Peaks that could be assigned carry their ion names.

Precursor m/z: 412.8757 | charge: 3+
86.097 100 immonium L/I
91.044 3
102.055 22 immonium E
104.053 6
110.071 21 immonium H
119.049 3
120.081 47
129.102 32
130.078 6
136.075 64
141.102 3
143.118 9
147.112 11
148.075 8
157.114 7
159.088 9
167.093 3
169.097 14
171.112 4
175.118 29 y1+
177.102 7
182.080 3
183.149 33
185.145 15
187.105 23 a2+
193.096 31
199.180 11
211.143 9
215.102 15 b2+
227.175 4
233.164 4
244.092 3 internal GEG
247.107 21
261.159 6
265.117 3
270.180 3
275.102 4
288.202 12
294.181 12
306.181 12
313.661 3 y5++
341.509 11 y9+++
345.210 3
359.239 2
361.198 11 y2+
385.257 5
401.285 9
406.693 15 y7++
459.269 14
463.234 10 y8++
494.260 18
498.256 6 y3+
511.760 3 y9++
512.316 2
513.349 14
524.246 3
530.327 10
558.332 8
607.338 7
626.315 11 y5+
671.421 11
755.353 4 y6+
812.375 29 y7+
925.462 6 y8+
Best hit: VDPLGEGAHWR - 0.99
PTMs: none
Formula: C55H81N17O16
Calculated mass: 1235.6047 Da
Explained intensity: 38%
Bond coverage: 8 of 10
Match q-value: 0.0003
Observed mass: 1235.605 Da
Residues whose order the peaks leave open: V1-D2, G7-A8

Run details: The origin of the sample is Musa AAB Group. Lyophilized fruit pulp; phenol extraction with ammonium acetate precipitation; 20 µg protein trypsin digested, C18 spin column cleanup; Ultimate 3000 UPLC with Q Exactive Orbitrap; label-free quantification in Progenesis with Mascot search. Conditions of this sample: material: fruit pulp; extract: phenol extraction, ammonium acetate precipitation, tryptic digest. The peptides result from digestion with trypsin. Measured on Q Exactive.